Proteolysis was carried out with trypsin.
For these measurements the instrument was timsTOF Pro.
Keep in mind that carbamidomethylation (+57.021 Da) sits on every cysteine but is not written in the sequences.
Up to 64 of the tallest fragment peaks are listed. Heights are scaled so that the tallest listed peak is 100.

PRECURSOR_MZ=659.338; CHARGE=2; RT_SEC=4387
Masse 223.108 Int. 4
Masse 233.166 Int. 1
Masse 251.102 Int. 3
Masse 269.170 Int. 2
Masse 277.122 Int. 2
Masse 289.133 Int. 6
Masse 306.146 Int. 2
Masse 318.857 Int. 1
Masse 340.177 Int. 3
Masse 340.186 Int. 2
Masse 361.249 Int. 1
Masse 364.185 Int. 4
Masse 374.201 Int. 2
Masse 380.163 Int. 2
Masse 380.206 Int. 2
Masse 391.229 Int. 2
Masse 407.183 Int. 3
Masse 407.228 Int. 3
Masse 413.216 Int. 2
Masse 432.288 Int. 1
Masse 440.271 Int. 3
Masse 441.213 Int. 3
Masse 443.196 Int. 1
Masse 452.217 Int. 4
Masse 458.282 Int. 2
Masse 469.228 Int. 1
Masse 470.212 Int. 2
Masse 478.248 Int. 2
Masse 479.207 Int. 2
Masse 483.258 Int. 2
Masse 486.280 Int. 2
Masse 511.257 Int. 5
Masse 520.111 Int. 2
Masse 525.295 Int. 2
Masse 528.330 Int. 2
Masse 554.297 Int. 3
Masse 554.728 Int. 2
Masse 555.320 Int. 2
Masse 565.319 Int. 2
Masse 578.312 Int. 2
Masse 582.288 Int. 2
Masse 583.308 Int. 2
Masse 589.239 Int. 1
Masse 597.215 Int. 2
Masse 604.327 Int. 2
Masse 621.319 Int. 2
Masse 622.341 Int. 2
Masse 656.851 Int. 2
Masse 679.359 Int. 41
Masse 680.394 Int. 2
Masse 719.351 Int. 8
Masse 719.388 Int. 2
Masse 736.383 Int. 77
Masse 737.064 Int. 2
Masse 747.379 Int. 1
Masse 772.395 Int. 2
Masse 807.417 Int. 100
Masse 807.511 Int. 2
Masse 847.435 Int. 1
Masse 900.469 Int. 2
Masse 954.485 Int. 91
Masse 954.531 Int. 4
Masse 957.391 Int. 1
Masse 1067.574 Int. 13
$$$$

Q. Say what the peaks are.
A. y3 +YMR (469.228) | y5 +PI (679.359) | y5^2 (340.186) | y6 +G (736.383) | y7 +A (807.417) | y8 +F (954.485) | y9 +I (1067.574) | b2 +SY (251.102) | b3 +I (364.185) | b4 +F (511.257) | b5 +A (582.288) | y2-NH3 (289.133) | y6-NH3 (719.351) | a2 (223.108) | a4 (483.258) | a5 (554.297)

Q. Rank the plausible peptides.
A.
* SYIFAGPIYMR (high, 99%)

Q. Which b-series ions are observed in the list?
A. b2, b3, b4 and b5.